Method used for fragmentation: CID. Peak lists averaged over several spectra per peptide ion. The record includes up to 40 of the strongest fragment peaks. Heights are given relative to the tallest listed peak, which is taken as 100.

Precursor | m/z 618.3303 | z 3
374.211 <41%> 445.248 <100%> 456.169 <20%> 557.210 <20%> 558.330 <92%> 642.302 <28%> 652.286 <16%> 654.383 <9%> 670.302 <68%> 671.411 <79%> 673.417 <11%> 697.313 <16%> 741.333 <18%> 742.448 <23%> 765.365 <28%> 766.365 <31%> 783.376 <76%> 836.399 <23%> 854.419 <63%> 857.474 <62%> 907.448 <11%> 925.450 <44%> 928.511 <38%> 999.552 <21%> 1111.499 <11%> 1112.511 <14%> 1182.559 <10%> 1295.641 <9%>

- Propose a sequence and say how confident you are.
  TPGADDLLAAADALLAAQR (99%)

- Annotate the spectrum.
  374.211 is y3 +AQR | 445.248 is y4 +A | 558.330 is y5 +L | 671.411 is y6 +L | 742.448 is y7 +A | 857.474 is y8 +D | 928.511 is y9 +A | 999.552 is y10 +A | 557.210 is b6 | 670.302 is b7 +L | 783.376 is b8 +L | 854.419 is b9 +A | 925.450 is b10 +A | 1111.499 is b12 +AD | 1182.559 is b13 +A | 1295.641 is b14 +L | 654.383 is y6-NH3 | 652.286 is b7-H2O | 765.365 is b8-H2O | 836.399 is b9-H2O | 907.448 is b10-H2O | 642.302 is a7 | 456.169 is int PGADD | 1112.511 is b12 isotope

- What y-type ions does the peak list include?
  y3, y4, y5, y6, y7, y8, y9 and y10.

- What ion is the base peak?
  For m/z 445.248, the assignment is y4: the last 4 residues (AAQR), charge 1+.

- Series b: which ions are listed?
  b6, b7, b8, b9, b10, b12, b13 and b14.